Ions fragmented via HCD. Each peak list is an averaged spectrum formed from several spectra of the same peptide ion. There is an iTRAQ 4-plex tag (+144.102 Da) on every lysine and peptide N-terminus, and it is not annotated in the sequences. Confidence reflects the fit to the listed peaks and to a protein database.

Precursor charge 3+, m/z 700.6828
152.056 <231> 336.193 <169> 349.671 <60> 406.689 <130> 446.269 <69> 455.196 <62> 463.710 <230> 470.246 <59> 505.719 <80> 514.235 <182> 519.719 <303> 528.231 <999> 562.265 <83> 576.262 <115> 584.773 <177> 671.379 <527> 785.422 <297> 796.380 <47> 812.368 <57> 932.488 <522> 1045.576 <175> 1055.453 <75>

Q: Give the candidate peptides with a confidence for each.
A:
1. TSHNNNNEIFNPQLSAR (99%)

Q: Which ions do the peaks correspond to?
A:
528.231  b8++
671.379  y6
932.488  y8
519.719  b8-NH3++
785.422  y7
463.710  b7++
584.773  b9++
1045.576  y9
336.193  y6++
406.689  b6++
576.262  b9-NH3++
1055.453  b8
446.269  y4
455.196  b7-NH3++
349.671  b5++
470.246  b3
812.368  b6